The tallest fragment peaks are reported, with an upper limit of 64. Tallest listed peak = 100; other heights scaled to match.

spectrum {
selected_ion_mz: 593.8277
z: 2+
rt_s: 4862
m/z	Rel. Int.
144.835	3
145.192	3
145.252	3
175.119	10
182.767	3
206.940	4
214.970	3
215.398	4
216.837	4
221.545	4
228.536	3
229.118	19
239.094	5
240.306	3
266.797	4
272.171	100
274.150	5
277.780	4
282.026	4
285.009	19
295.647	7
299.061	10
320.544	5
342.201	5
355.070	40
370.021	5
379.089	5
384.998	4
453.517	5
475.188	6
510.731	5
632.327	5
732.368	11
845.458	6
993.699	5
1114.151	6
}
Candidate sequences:
* LDILTFPDPR, probability 0.99
PTMs: none
Chemical formula: C55H87N13O16
Calculated monoisotopic mass: 1185.6394 Da
Precursor mass error: +1.2 ppm
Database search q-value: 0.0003
Species: Candidatus Thiodictyon
Precursor neutral mass: 1185.641 Da
Order not fixed by the main ion series: L1-D2, T5-D8
Assignments:
175.119  y1
229.118  b2
272.171  y2
342.201  b3
732.368  y6
845.458  y7

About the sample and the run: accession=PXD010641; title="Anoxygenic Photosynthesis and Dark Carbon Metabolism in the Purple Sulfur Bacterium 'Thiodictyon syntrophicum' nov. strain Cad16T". Taxon: Candidatus Thiodictyon syntrophicum str. Cad16. Sample conditions: strain: Cad16T; genome: GCA_002813775.1; material: cells from in situ dialysis bag culture; medium: autotrophic Pfennig's medium II; setting: Lake Cadagno chemocline, in situ. The protease here was trypsin. The spectra come from Q Exactive, and fragmentation was by HCD.